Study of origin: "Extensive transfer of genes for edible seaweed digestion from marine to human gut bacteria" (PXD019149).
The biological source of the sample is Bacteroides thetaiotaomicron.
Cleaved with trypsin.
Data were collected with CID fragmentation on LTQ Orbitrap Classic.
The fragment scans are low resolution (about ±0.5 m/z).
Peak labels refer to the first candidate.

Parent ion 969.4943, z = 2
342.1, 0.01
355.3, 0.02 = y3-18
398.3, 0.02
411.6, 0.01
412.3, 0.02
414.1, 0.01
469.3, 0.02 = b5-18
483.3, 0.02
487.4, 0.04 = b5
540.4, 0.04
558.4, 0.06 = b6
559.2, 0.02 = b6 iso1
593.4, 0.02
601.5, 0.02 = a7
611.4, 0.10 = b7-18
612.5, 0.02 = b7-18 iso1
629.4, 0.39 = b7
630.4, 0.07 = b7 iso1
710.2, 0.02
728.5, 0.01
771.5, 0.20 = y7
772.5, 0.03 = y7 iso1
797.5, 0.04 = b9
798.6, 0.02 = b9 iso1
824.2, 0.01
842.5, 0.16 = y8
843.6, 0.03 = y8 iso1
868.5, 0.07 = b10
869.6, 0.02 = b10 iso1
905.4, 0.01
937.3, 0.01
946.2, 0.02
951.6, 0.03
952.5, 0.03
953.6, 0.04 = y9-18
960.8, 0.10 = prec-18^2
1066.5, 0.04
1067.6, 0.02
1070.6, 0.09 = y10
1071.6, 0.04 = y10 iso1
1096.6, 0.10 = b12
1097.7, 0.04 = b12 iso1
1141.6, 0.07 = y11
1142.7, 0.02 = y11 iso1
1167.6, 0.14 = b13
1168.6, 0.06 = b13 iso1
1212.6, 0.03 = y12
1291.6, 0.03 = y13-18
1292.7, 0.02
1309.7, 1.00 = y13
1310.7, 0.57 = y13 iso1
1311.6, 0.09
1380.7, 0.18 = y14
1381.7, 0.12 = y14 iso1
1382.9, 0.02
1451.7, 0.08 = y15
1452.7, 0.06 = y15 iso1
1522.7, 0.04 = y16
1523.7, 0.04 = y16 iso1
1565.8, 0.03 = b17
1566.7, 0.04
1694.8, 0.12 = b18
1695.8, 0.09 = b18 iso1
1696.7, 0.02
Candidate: KSAEAAAPAAVEAPATEEPK [0.99]
Elemental formula: C83H136N22O31; Theoretical neutral mass: 1936.9742 Da; Share of listed intensity explained: 89%; Cleavages seen: 11 of 19; Source protein: Large ribosomal subunit protein bL17 (rplQ, Q8A4A3); Organism: Bacteroides thetaiotaomicron; Neutral mass: 1936.974 Da